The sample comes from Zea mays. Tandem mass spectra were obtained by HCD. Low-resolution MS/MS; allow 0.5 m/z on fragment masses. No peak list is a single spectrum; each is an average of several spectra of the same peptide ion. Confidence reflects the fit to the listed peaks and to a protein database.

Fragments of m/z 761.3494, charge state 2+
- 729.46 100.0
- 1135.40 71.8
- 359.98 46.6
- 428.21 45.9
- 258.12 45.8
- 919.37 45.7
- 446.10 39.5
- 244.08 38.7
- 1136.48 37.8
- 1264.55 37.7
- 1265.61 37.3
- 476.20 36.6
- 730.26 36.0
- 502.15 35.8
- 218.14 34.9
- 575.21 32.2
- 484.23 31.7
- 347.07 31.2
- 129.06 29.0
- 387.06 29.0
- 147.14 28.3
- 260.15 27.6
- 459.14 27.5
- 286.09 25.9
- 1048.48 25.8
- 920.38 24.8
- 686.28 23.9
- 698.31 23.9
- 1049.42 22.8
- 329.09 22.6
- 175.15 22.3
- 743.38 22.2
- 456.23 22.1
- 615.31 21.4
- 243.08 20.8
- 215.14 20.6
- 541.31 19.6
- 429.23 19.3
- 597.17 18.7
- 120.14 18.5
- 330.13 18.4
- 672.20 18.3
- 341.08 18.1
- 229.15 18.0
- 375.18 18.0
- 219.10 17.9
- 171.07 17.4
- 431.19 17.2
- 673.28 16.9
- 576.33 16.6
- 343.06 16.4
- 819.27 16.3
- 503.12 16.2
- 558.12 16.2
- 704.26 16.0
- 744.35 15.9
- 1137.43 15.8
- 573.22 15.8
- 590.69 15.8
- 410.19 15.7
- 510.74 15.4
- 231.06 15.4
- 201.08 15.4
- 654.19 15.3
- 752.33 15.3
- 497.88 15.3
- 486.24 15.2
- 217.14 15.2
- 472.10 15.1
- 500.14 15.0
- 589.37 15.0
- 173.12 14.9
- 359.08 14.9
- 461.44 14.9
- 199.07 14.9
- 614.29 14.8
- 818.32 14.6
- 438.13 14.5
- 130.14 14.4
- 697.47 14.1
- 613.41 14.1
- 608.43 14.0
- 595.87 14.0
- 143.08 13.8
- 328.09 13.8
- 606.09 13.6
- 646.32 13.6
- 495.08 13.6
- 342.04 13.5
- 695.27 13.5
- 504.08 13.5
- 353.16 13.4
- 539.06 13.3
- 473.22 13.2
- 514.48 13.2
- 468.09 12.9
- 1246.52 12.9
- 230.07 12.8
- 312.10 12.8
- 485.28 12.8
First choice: SGIESETDQEVEAK (99%)
PTMs: none
Formula: C61H100N16O29
Calculated monoisotopic mass: 1520.6842 Da
Intensity explained: 33%
Bonds covered: 11 of 13
Order not shown by the fragments: S1-I3
Ion assignments:
147.14  y_1
218.14  y_2
347.07  y_3
446.10  y_4
575.21  y_5
818.32  y_7
919.37  y_8
1048.48  y_9
1135.40  y_10
1264.55  y_11
258.12  b_3
387.06  b_4
704.26  b_7
819.27  b_8
129.06  y_1-H2O
201.08  y_2-NH3
329.09  y_3-H2O
1246.52  y_11-H2O
456.23  b_5-H2O
359.08  a_4
686.28  b_7-H2O or y_6-NH3
752.33  precursor-H2O 2+
920.38  y_8 13C
1136.48  y_10 13C
1265.61  y_11 13C